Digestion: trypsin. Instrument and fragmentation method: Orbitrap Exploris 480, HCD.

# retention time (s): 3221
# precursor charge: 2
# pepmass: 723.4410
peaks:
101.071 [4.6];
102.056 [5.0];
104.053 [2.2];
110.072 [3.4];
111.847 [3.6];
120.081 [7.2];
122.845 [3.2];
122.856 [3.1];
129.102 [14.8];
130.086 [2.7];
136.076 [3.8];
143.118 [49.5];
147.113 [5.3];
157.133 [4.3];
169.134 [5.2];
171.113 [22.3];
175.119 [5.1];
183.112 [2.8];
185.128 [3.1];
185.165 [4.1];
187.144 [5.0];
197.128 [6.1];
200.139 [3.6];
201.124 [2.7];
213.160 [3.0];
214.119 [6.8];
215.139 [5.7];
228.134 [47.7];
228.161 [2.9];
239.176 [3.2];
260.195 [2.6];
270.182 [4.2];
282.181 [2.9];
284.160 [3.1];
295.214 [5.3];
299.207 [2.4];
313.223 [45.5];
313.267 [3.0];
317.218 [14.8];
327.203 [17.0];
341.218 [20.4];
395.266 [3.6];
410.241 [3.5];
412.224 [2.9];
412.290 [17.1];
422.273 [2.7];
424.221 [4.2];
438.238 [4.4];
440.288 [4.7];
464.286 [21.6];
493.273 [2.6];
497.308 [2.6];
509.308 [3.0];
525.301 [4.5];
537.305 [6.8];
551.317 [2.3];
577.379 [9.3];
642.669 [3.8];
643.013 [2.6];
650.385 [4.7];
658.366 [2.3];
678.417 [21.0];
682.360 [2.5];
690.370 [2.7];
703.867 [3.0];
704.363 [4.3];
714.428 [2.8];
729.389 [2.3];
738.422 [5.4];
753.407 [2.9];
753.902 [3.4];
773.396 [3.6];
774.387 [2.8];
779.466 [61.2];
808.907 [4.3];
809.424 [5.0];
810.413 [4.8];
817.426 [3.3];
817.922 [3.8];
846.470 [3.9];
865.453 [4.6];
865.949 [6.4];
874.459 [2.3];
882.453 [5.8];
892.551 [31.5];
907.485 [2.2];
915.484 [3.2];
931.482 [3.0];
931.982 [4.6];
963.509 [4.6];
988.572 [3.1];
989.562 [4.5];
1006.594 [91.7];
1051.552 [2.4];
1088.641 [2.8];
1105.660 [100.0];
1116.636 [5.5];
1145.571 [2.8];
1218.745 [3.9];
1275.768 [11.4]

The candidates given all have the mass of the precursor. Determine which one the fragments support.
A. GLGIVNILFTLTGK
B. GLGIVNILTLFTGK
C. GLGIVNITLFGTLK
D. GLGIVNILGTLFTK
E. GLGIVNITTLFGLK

Option E: GLGIVNITTLFGLK.

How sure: 99%
Explained peaks: 120.081 [F immonium], 129.102 [y1-H2O], 130.086 [y1-NH3], 143.118 [a2], 147.113 [y1], 171.113 [b2], 185.165 [int. IV-CO], 187.144 [int. IT-CO], 197.128 [int. IT-H2O], 200.139 [a3], 213.160 [int. IV], 214.119 [int. VN], 215.139 [int. IT], 228.134 [b3], 260.195 [y2], 270.182 [int. GIV], 299.207 [y3-H2O], 313.223 [a4], 317.218 [y3], 327.203 [int. IVN], 341.218 [b4], 412.290 [a5], 422.273 [b5-H2O], 440.288 [b5], 464.286 [y4], 537.305 [b6-NH3], 650.385 [b7-NH3], 678.417 [y6], 714.428 [precursor-H2O^2+], 779.466 [y7], 892.551 [y8], 989.562 [y9-NH3], 1006.594 [y9], 1088.641 [y10-NH3], 1105.660 [y10], 1218.745 [y11], 1275.768 [y12]